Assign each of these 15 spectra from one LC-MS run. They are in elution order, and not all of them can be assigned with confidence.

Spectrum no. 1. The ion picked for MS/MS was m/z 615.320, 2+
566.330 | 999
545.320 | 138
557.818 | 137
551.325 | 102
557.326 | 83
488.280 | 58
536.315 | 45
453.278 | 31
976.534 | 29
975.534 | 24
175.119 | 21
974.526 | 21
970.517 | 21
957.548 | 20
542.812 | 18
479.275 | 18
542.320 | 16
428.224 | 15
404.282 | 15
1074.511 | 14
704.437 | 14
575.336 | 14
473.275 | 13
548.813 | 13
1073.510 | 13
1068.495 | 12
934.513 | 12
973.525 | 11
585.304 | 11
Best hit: [TMTpro]-VSGRPSS[Phospho]R, 60% or [TMTpro]-VSGRPS[Phospho]SR, 30%
Protein's organism: Homo sapiens; Neutral mass: 1228.625 Da
Annotation for the first candidate: 175.12 y(1), 404.28 b(1), 704.44 b(4), 428.22 y(4)-H3PO4, 957.55 b(7)-H3PO4, 479.28 b(7)-H3PO4(2+), 566.33 p-H3PO4(2+)

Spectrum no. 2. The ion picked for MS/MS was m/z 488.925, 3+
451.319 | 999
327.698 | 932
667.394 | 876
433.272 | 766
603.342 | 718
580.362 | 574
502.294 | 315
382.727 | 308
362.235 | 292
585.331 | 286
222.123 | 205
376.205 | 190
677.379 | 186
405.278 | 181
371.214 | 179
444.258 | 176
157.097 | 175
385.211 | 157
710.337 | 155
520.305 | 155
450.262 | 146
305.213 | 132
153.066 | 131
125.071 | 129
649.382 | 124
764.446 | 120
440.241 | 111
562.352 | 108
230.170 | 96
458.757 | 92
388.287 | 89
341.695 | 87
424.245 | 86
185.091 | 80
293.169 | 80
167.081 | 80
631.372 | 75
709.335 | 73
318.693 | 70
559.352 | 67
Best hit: [TMTpro]-GAST[Phospho]PSEK[TMTpro], 95%
Modifications: a TMTpro tag on the N-terminus, phosphorylation on T4 and a TMTpro tag on K8; Elemental formula: C47[13C]14H104N11[15N]4O23P; Share of listed intensity explained: 62%; Protein's organism: Homo sapiens; Neutral mass: 1463.753 Da; Residues the ladder does not order: none
Annotation: 451.32 y(1), 580.36 y(2), 667.39 y(3), 764.45 y(4), 382.73 y(4)(2+), 362.24 b(1), 433.27 b(2), 520.31 b(3), 562.35 y(2)-H2O, 649.38 y(3)-H2O, 424.25 y(5)-H3PO4(2+), 502.29 b(3)-H2O, 603.34 b(4)-H3PO4, 405.28 a(2), 157.10 PS-CO internal, 167.08 PS-H2O internal, 185.09 PS internal, 305.21 whole tag

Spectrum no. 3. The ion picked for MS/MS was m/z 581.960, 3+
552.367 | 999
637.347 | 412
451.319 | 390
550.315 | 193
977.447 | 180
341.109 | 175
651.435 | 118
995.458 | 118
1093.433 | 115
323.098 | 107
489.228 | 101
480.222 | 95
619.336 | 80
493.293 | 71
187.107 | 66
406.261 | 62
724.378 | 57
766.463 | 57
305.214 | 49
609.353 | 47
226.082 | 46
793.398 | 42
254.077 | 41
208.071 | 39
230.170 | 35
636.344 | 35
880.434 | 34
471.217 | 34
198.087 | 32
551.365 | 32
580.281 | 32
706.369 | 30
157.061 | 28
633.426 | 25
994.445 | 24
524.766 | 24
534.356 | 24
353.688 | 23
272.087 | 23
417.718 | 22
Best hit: [TMTpro]-TSGSSS[Phospho]SDVTK[TMTpro], 65% or [TMTpro]-TSGSSSS[Phospho]DVTK[TMTpro], 25% or [TMTpro]-TSGSS[Phospho]SSDVTK[TMTpro], 10%
Protein's organism: Homo sapiens; Neutral mass: 1742.858 Da
Annotation for the first candidate: 451.32 y(1), 552.37 y(2), 651.44 y(3), 766.46 y(4), 406.26 b(1), 493.29 b(2), 550.32 b(3), 637.35 b(4), 724.38 b(5), 1093.43 b(8), 534.36 y(2)-H2O, 633.43 y(3)-H2O, 619.34 b(4)-H2O, 706.37 b(5)-H2O, 793.40 b(6)-H3PO4, 880.43 b(7)-H3PO4, 995.46 b(8)-H3PO4, 609.35 a(4), 305.21 whole tag

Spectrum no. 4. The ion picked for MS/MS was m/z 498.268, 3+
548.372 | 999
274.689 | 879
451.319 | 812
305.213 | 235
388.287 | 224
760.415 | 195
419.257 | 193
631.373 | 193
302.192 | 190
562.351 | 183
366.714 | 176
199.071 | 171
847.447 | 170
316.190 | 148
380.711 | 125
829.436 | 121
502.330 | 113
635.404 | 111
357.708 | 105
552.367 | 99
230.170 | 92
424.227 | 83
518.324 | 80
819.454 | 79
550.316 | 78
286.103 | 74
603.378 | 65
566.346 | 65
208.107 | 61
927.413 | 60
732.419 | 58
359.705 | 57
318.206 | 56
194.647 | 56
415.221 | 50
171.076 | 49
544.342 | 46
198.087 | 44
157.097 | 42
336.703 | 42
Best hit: [Acetyl]-SK[TMTpro]S[Phospho]ESPK[TMTpro], 90%
Modifications: acetylation on the N-terminus, a TMTpro tag on K2, phosphorylation on S3 and a TMTpro tag on K7; Elemental formula: C49[13C]14H108N11[15N]4O23P; Share of listed intensity explained: 64%; Neutral mass: 1491.782 Da; Residues the ladder does not order: S1-K2, S3-E4
Annotation: 451.32 y(1), 548.37 y(2), 274.69 y(2)(2+), 635.40 y(3), 318.21 y(3)(2+), 562.35 b(2), 544.34 b(2)-H2O, 631.37 b(3)-H3PO4, 316.19 b(3)-H3PO4(2+), 760.42 b(4)-H3PO4, 380.71 b(4)-H3PO4(2+), 847.45 b(5)-H3PO4, 927.41 b(5)-H2O, 424.23 b(5)-H3PO4(2+), 305.21 whole tag

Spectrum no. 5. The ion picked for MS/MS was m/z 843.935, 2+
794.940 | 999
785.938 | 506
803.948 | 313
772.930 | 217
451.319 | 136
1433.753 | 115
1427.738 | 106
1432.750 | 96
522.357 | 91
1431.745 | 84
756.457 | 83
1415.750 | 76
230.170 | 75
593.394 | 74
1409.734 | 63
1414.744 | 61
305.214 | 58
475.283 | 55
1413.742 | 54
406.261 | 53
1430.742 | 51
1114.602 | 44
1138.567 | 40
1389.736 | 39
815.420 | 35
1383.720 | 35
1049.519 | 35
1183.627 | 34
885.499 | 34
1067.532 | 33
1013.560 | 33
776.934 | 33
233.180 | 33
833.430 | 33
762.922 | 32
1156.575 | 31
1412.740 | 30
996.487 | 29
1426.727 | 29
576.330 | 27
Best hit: [TMTpro]-TS[Phospho]TQEYAAK[TMTpro], 95%
Modifications: a TMTpro tag on the N-terminus, phosphorylation on S2 and a TMTpro tag on K9; Elemental formula: C58[13C]14H118N13[15N]4O26P; Share of listed intensity explained: 46%; Protein's organism: Homo sapiens; Neutral mass: 1685.855 Da; Residues the ladder does not order: none
Annotation: 451.32 y(1), 522.36 y(2), 593.39 y(3), 756.46 y(4), 885.50 y(5), 1013.56 y(6), 1114.60 y(7), 406.26 b(1), 1183.63 y(8)-H3PO4, 475.28 b(2)-H3PO4, 576.33 b(3)-H3PO4, 833.43 b(5)-H3PO4, 996.49 b(6)-H3PO4, 1067.53 b(7)-H3PO4, 1138.57 b(8)-H3PO4, 794.94 p-H3PO4(2+), 305.21 whole tag

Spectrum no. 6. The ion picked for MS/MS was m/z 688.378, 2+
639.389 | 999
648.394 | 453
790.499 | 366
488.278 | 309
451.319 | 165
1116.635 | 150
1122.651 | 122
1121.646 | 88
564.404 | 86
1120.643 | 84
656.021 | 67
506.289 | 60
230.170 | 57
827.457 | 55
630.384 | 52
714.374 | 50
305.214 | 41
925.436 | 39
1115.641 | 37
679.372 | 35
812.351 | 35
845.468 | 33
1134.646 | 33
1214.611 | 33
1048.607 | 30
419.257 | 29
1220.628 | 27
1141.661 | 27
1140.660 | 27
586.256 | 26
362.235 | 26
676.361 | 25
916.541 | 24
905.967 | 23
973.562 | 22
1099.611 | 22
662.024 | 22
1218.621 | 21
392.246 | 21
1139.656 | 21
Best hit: [TMTpro]-GGS[Phospho]PEIK[TMTpro], 99%
Modifications: a TMTpro tag on the N-terminus, phosphorylation on S3 and a TMTpro tag on K7; Elemental formula: C45[13C]14H101N10[15N]4O20P; Share of listed intensity explained: 59%; Neutral mass: 1374.741 Da; Residues the ladder does not order: P4-E5
Annotation: 451.32 y(1), 564.40 y(2), 790.50 y(4), 362.24 b(1), 419.26 b(2), 586.26 b(3), 812.35 b(5), 925.44 b(6), 916.54 y(6)-H3PO4, 488.28 b(3)-H3PO4, 714.37 b(5)-H3PO4, 827.46 b(6)-H3PO4, 639.39 p-H3PO4(2+), 679.37 p-H2O(2+), 305.21 whole tag

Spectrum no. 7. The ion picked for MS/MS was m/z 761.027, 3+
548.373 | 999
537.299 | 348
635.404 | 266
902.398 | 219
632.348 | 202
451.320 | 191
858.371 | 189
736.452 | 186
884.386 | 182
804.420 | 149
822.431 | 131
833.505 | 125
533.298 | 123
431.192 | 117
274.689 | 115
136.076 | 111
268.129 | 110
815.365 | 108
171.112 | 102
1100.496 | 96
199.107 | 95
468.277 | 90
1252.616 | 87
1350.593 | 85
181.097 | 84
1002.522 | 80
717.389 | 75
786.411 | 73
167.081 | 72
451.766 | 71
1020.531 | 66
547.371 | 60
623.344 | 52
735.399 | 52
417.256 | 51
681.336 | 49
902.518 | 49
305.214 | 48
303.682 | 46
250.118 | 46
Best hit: [TMTpro]-YS[Phospho]PTSPTYS[Phospho]PTSPK[TMTpro], 98%
Modifications: a TMTpro tag on the N-terminus, phosphorylation on S2, phosphorylation on S9 and a TMTpro tag on K14; Elemental formula: C84[13C]14H153N17[15N]4O36P2; Share of listed intensity explained: 75%; Protein's organism: Homo sapiens; Neutral mass: 2280.059 Da; Residues the ladder does not order: S2-S5, P6-S9
Annotation: 451.32 y(1), 548.37 y(2), 274.69 y(2)(2+), 635.40 y(3), 736.45 y(4), 833.51 y(5), 417.26 y(5)(2+), 681.34 y(9)(2+), 468.28 b(1), 902.52 y(6)-H3PO4, 451.77 y(6)-H3PO4(2+), 533.30 y(7)-H3PO4(2+), 632.35 y(9)-H3PO4(2+), 537.30 b(2)-H3PO4, 735.40 b(4)-H3PO4, 815.37 b(4)-H2O, 822.43 b(5)-H3PO4, 902.40 b(5)-H2O, 1020.53 b(7)-H3PO4, 1100.50 b(7)-H2O, 1350.59 b(9)-H3PO4, 171.11 PT-CO internal, 181.10 PT-H2O internal, 199.11 PT internal, 136.08 imm. Y, 305.21 whole tag

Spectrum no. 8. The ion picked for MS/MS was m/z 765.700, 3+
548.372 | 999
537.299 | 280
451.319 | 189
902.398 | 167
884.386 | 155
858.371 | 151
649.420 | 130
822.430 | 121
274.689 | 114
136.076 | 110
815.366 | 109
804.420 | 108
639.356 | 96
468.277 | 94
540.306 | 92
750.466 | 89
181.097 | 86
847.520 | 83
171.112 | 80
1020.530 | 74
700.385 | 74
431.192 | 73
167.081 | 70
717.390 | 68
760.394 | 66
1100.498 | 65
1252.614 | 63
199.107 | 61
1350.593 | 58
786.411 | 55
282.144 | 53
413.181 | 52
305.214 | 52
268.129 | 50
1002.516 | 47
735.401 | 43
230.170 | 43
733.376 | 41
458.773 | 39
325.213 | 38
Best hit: [TMTpro]-YS[Phospho]PTSPTYS[Phospho]PTTPK[TMTpro], 95%
Modifications: a TMTpro tag on the N-terminus, phosphorylation on S2, phosphorylation on S9 and a TMTpro tag on K14; Elemental formula: C85[13C]14H155N17[15N]4O36P2; Share of listed intensity explained: 74%; Protein's organism: Homo sapiens; Neutral mass: 2294.078 Da; Residues the ladder does not order: S2-S9
Annotation: 451.32 y(1), 548.37 y(2), 274.69 y(2)(2+), 649.42 y(3), 325.21 y(3)(2+), 750.47 y(4), 847.52 y(5), 468.28 b(1), 458.77 y(6)-H3PO4(2+), 540.31 y(7)-H3PO4(2+), 639.36 y(9)-H3PO4(2+), 537.30 b(2)-H3PO4, 735.40 b(4)-H3PO4, 815.37 b(4)-H2O, 822.43 b(5)-H3PO4, 902.40 b(5)-H2O, 1020.53 b(7)-H3PO4, 1100.50 b(7)-H2O, 1350.59 b(9)-H3PO4, 171.11 PT-CO internal, 181.10 PT-H2O internal, 199.11 PT internal, 136.08 imm. Y, 305.21 whole tag

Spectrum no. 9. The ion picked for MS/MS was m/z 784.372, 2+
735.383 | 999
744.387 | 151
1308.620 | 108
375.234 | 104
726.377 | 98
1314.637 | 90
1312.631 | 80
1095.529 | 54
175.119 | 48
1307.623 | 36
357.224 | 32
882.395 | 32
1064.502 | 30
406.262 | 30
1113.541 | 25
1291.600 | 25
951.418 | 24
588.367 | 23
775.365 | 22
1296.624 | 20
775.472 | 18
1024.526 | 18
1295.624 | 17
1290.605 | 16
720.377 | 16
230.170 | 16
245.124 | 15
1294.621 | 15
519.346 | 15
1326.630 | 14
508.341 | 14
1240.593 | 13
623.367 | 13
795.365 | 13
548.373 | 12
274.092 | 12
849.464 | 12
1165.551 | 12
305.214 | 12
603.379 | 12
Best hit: [TMTpro]-TLS[Phospho]SSSMDLSR, 98%
Modifications: a TMTpro tag on the N-terminus and phosphorylation on S3; Elemental formula: C54[13C]7H108N15[15N]2O26PS; Share of listed intensity explained: 63%; Protein's organism: Homo sapiens; Neutral mass: 1566.729 Da; Residues the ladder does not order: S5-D8, L9-S10
Annotation: 175.12 y(1), 375.23 y(3), 795.37 y(7), 882.40 y(8), 406.26 b(1), 519.35 b(2), 245.12 y(2)-NH3, 357.22 y(3)-H2O, 951.42 y(9)-H3PO4, 1064.50 y(10)-H3PO4, 588.37 b(3)-H3PO4, 849.46 b(6)-H3PO4, 1095.53 b(8)-H3PO4, 735.38 p-H3PO4(2+), 775.37 p-H2O(2+), 305.21 whole tag

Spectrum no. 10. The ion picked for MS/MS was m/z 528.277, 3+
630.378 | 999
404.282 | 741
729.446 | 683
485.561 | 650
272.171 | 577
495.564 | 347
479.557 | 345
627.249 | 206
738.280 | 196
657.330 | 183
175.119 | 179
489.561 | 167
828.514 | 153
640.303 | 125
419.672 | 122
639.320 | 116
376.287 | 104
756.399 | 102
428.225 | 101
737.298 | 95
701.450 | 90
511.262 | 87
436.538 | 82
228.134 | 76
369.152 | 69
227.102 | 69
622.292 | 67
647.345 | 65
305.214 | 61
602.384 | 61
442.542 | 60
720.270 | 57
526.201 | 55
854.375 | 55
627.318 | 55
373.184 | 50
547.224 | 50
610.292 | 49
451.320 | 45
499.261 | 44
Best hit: [TMTpro]-VPEVVQTSS[Phospho]PR, 90% or [TMTpro]-VPEVVQTS[Phospho]SPR, 10%
Modifications: a TMTpro tag on the N-terminus and phosphorylation on S9; Elemental formula: C59[13C]7H113N16[15N]2O24P; Share of listed intensity explained: 65%; Protein's organism: Homo sapiens; Neutral mass: 1581.809 Da; Residues the ladder does not order: P2-E3, S8-S9
Annotation for the first candidate: 175.12 y(1), 272.17 y(2), 526.20 y(4), 627.25 y(5), 854.38 y(7), 404.28 b(1), 630.38 b(3), 729.45 b(4), 828.51 b(5), 428.23 y(4)-H3PO4, 657.33 y(6)-H3PO4, 737.30 y(6)-H2O, 738.28 y(6)-NH3, 369.15 y(6)-H2O(2+), 756.40 y(7)-H3PO4, 376.29 a(1), 602.38 a(3), 701.45 a(4), 227.10 PE internal, 228.13 VQ internal, 305.21 whole tag

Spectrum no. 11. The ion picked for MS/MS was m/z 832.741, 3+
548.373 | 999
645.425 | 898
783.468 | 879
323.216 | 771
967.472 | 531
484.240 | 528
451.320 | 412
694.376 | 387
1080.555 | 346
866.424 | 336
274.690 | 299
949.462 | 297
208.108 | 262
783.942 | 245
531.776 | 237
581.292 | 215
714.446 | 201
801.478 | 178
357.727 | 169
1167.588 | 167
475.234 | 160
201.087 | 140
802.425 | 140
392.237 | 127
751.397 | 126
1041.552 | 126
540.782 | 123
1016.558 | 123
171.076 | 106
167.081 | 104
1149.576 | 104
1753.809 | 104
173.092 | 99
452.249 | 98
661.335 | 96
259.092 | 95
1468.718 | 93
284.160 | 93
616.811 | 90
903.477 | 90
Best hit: [TMTpro]-M[Oxidation]EIGDTLSTAEESS[Phospho]PPK[TMTpro], 98%
Modifications: a TMTpro tag on the N-terminus, oxidation on M1, phosphorylation on S14 and a TMTpro tag on K17; Elemental formula: C90[13C]14H173N20[15N]4O41PS; Share of listed intensity explained: 70%; Protein's organism: Homo sapiens; Neutral mass: 2495.201 Da; Residues the ladder does not order: T9-E11, E12-S14
Annotation: 451.32 y(1), 548.37 y(2), 274.69 y(2)(2+), 645.43 y(3), 323.22 y(3)(2+), 452.25 b(1), 581.29 b(2), 694.38 b(3), 751.40 b(4), 866.42 b(5), 967.47 b(6), 1080.56 b(7), 1167.59 b(8), 1468.72 b(11), 714.45 y(4)-H3PO4, 357.73 y(4)-H3PO4(2+), 801.48 y(5)-H3PO4, 802.43 b(5)-CH4SO, 903.48 b(6)-CH4SO, 949.46 b(6)-H2O, 1016.56 b(7)-CH4SO, 1149.58 b(8)-H2O, 1753.81 b(14)-H3PO4, 173.09 TA internal, 201.09 AE internal, 259.09 EE internal

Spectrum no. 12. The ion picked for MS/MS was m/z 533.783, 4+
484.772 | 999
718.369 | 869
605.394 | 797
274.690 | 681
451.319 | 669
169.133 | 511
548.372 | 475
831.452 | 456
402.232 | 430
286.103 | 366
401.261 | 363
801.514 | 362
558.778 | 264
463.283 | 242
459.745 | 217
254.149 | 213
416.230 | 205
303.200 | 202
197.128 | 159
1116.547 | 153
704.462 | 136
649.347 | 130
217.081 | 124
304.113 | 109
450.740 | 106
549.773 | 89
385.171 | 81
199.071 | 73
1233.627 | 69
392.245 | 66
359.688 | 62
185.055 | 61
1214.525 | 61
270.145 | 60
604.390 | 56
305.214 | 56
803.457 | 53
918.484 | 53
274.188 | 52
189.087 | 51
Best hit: [TMTpro]-SAADS[Phospho]ISESVPVGPK[TMTpro], 99%
Modifications: a TMTpro tag on the N-terminus, phosphorylation on S5 and a TMTpro tag on K15; Elemental formula: C77[13C]14H153N18[15N]4O33P; Share of listed intensity explained: 72%; Protein's organism: Homo sapiens; Neutral mass: 2131.103 Da; Residues the ladder does not order: A3-D4, S5-V10
Annotation: 451.32 y(1), 548.37 y(2), 274.69 y(2)(2+), 605.39 y(3), 303.20 y(3)(2+), 704.46 y(4), 801.51 y(5), 401.26 y(5)(2+), 392.25 b(1), 463.28 b(2), 649.35 b(4), 718.37 b(5)-H3PO4, 831.45 b(6)-H3PO4, 918.48 b(7)-H3PO4, 1214.53 b(9)-H2O, 1233.63 b(10)-H3PO4, 169.13 VP-CO internal, 189.09 SE-CO internal, 197.13 VP internal, 199.07 SE-H2O internal, 217.08 SE internal, 254.15 PVG internal, 286.10 SES-H2O internal, 304.11 SES internal, 305.21 whole tag

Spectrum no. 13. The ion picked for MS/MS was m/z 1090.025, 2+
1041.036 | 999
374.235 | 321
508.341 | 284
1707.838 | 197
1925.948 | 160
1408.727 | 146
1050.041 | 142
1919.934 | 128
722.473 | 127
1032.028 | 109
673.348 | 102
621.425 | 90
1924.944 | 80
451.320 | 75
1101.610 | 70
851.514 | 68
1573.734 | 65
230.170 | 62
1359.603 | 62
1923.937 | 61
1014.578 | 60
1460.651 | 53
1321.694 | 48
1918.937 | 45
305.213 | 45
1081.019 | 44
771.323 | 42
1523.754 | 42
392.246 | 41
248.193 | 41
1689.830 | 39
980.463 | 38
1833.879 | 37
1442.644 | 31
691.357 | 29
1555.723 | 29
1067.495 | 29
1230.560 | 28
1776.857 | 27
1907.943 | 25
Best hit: [TMTpro]-S[Phospho]PSDSGYSYETIGK[TMTpro], 95% or [TMTpro]-SPS[Phospho]DSGYSYETIGK[TMTpro], 5%
Modifications: a TMTpro tag on the N-terminus, phosphorylation on S1 and a TMTpro tag on K14; Elemental formula: C80[13C]14H146N17[15N]4O35P; Share of listed intensity explained: 67%; Protein's organism: Homo sapiens; Neutral mass: 2178.035 Da; Residues the ladder does not order: P2-S3, G6-Y7
Annotation for the first candidate: 451.32 y(1), 508.34 y(2), 621.43 y(3), 722.47 y(4), 851.51 y(5), 1014.58 y(6), 1101.61 y(7), 1321.69 y(9), 1408.73 y(10), 1523.75 y(11), 1707.84 y(13), 771.32 b(4), 1689.83 y(13)-H2O, 673.35 b(4)-H3PO4, 980.46 b(7)-H3PO4, 1067.50 b(8)-H3PO4, 1230.56 b(9)-H3PO4, 1359.60 b(10)-H3PO4, 1460.65 b(11)-H3PO4, 1573.73 b(12)-H3PO4, 1041.04 p-H3PO4(2+), 1081.02 p-H2O(2+), 305.21 whole tag

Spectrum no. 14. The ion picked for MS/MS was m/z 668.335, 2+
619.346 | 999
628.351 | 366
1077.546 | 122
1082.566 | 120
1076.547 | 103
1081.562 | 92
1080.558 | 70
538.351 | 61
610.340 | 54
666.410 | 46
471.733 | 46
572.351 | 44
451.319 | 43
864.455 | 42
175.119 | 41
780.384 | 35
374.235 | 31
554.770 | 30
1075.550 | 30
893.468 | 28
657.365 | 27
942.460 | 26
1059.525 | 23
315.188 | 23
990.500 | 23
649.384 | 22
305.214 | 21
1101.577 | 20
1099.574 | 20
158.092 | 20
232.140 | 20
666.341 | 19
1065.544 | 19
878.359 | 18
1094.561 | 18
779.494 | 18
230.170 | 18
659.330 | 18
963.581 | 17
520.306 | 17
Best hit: [TMTpro]-S[Phospho]YENLLGR, 99%
Modifications: a TMTpro tag on the N-terminus and phosphorylation on S1; Elemental formula: C49[13C]7H92N13[15N]2O20P; Share of listed intensity explained: 46%; Protein's organism: Homo sapiens; Neutral mass: 1334.655 Da; Residues the ladder does not order: Y2-E3
Annotation: 175.12 y(1), 232.14 y(2), 572.35 y(5), 864.46 y(7), 878.36 b(4), 158.09 y(1)-NH3, 666.34 b(3)-H3PO4, 780.38 b(4)-H3PO4, 893.47 b(5)-H3PO4, 619.35 p-H3PO4(2+), 659.33 p-H2O(2+), 305.21 whole tag

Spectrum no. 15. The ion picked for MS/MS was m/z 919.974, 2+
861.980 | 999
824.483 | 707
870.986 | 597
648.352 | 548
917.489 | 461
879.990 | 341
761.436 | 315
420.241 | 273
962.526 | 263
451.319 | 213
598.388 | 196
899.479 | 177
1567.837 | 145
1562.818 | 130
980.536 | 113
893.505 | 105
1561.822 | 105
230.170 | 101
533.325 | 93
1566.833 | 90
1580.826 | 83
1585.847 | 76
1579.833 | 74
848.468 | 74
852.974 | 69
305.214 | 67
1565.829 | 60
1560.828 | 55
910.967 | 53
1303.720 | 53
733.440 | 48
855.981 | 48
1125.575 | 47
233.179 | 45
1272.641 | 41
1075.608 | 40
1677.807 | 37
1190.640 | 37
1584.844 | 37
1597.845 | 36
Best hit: [TMTpro]-DIDISS[Phospho]PEFK[TMTpro], 99%
Modifications: a TMTpro tag on the N-terminus, phosphorylation on S6 and a TMTpro tag on K10; Elemental formula: C67[13C]14H130N13[15N]4O28P; Share of listed intensity explained: 55%; Protein's organism: Homo sapiens; Neutral mass: 1837.933 Da; Residues the ladder does not order: P7-E8
Annotation: 451.32 y(1), 598.39 y(2), 824.48 y(4), 420.24 b(1), 533.33 b(2), 648.35 b(3), 761.44 b(4), 848.47 b(5), 893.51 y(5)-H3PO4, 980.54 y(6)-H3PO4, 917.49 b(6)-H3PO4, 733.44 a(4), 870.99 p-H3PO4(2+), 910.97 p-H2O(2+), 305.21 whole tag

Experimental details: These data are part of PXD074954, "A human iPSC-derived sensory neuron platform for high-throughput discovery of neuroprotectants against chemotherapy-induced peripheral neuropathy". The sample under study is from Homo sapiens. Sample details: run type: fraction series; extract: Fe-NTA phosphopeptide enrichment; fraction: 4. Enzyme: trypsin. Run on Orbitrap Ascend, fragmented with HCD.